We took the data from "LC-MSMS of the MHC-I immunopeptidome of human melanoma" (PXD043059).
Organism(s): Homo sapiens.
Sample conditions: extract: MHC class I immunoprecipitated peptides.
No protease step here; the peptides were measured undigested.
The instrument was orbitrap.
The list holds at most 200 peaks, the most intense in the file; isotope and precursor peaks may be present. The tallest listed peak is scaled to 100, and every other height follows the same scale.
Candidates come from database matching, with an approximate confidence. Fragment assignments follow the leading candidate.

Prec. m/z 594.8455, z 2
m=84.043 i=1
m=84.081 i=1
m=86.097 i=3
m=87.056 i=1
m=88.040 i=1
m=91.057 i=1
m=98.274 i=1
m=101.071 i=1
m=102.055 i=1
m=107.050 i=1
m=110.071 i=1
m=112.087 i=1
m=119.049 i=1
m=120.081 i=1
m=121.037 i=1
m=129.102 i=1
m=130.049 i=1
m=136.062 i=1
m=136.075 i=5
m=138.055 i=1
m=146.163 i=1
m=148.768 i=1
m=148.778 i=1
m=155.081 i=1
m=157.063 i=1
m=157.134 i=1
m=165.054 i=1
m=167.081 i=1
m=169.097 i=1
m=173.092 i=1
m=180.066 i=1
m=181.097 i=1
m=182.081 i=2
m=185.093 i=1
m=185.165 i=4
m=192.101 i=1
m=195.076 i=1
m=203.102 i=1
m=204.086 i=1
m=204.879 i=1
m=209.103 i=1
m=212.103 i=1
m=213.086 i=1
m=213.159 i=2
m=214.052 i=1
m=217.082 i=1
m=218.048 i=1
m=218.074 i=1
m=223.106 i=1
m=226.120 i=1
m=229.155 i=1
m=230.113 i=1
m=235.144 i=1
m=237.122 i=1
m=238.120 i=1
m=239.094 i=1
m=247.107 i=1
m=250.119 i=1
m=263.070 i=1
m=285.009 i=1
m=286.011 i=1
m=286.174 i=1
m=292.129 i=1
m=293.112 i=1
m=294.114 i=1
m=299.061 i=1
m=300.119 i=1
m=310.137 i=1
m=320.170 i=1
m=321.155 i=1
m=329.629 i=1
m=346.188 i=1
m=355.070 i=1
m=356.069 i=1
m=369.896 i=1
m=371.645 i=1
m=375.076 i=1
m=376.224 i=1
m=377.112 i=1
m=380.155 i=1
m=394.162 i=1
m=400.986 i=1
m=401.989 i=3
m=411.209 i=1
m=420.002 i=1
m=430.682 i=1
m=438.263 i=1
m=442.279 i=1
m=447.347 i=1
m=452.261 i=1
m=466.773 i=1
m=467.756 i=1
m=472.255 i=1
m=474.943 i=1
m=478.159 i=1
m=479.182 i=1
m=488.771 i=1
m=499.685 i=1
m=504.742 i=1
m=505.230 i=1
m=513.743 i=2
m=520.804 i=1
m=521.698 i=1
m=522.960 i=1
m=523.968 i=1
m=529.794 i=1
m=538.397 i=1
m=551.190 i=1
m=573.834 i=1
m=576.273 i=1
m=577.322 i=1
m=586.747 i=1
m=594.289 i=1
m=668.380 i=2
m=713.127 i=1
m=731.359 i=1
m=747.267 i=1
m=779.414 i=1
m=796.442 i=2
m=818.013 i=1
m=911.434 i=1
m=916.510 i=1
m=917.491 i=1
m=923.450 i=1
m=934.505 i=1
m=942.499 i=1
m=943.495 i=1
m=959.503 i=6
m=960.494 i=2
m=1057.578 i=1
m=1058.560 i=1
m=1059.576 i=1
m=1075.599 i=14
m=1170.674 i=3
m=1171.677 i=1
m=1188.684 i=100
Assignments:
| m/z | ion |
|---|---|
| 229.155 | y2 +PL |
| 286.174 | y3 +G |
| 442.279 | y4 +R |
| 488.771 | y8^2+ |
| 1075.599 | y9 +V |
| 213.159 | b2 +LV |
| 376.224 | b3 +Y |
| 452.261 | b7^2+ |
| 1057.578 | b9 +GP |
| 668.380 | y6-NH3 |
| 796.442 | y7-NH3 |
| 959.503 | y8-NH3 |
| 1058.560 | y9-NH3 |
| 529.794 | y9-NH3^2+ |
| 943.495 | b8-NH3 |
| 472.255 | b8-NH3^2+ |
| 185.165 | a2 |
| 1188.684 | precursor |
| 84.043 | Q-NH3 immonium |
| 86.097 | L/I immonium |
| 101.071 | Q immonium |
| 112.087 | R-NH3 immonium |
| 136.075 | Y immonium |
Matches: {"LVYQSRRGPL": "tentative, 60%"}